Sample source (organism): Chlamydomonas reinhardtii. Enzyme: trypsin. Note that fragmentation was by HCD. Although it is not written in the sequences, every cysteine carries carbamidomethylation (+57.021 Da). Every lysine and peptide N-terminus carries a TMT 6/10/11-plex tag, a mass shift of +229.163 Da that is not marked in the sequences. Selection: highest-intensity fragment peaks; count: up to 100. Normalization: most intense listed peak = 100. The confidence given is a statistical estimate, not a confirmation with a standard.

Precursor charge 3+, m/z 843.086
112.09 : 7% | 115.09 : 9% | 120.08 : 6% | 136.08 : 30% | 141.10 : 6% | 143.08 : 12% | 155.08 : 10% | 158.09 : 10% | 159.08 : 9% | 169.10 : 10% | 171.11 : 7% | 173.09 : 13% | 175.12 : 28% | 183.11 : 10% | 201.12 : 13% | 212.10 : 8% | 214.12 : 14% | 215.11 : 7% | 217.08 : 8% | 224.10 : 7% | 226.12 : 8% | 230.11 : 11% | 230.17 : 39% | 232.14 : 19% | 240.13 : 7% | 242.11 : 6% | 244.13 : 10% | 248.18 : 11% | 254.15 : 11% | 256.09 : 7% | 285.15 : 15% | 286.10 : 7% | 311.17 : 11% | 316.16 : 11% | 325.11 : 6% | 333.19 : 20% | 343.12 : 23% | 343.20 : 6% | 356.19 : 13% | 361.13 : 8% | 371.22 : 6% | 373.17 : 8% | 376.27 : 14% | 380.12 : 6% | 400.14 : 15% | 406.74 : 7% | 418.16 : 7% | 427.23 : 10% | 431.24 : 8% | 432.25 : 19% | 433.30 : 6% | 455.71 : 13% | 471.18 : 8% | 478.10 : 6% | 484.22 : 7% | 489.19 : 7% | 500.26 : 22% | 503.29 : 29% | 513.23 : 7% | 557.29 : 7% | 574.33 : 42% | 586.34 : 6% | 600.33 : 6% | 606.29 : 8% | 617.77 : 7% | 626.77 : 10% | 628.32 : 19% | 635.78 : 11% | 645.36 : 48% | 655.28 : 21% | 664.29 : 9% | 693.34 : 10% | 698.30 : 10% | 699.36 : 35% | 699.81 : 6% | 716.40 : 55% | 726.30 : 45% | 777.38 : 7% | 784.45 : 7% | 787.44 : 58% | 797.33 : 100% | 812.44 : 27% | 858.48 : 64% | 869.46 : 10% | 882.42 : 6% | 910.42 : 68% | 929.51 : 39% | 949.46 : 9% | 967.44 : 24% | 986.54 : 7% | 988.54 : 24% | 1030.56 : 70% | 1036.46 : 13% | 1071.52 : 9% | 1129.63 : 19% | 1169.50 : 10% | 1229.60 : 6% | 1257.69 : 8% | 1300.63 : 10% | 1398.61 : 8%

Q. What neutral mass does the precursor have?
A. The m/z less the proton mass (1.00728), all multiplied by 3, is 2526.236 Da.

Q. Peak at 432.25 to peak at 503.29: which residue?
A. The two peaks differ by 71.04; this matches alanine (A), residue mass 71.04.

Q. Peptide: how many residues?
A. The peptide has 26 residues.

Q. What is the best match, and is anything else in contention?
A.
- SNS[Phospho]GAALGSDTGAVTAAAAAAAVTGR (fairly high, 95%)

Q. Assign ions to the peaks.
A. 797.33 [b6] | 1030.56 [y12] | 910.42 [b7] | 858.48 [y10] | 787.44 [y9] | 716.40 [y8] | 645.36 [y7] | 726.30 [b5] | 574.33 [y6] | 929.51 [y11] | 230.17 [cleaved tag] | 699.36 [b6-H3PO4] | 503.29 [y5] | 175.12 [y1] | 812.44 [b7-H3PO4] | 967.44 [b8] | 500.26 [b3-H3PO4] | 333.19 [y3] | 628.32 [b5-H3PO4] | 232.14 [y2] | 432.25 [y4] | 1129.63 [y13] | 285.15 [int. AAAA] | 214.12 [int. AAA] | 201.12 [int. VT] | 1036.46 [b9-H2O] | 173.09 [int. TA] | 143.08 [int. AA] | 230.11 [int. TGA] | 316.16 [y3-NH3] | 1300.63 [b13-H3PO4] | 698.30 [a5] | 1169.50 [b10] | 158.09 [y1-NH3] | 869.46 [b8-H3PO4] | 244.13 [int. TAA] | 183.11 [int. VT-H2O] | 155.08 [int. TA-H2O] | 1071.52 [b10-H3PO4] | 159.08 [int. TG] | 115.09 [int. AA-CO] | 217.08 [int. DT] | 1257.69 [y15] | 1398.61 [b13] | 431.24 [b2] | 212.10 [int. TGA-H2O] | 373.17 [int. LGSD] | 361.13 [int. GSDT] | 226.12 [int. TAA-H2O] | 112.09 [R-NH3 immonium] | 215.11 [y2-NH3] | 171.11 [int. LG] | 557.29 [b4-H3PO4] | 1229.60 [b12-H3PO4] | 343.20 [int. AVTA] | 882.42 [a7]

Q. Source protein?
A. Uncharacterized protein (CHLRE_16g683707v5, A0A2K3CW20), residues 294 to 319.

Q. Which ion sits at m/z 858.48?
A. Peak at m/z 858.48, assigned y10: the last 10 residues (AAAAAAVTGR), charge 1+.

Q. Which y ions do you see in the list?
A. y1, y2, y3, y4, y5, y6, y7, y8, y9, y10, y11, y12, y13 and y15.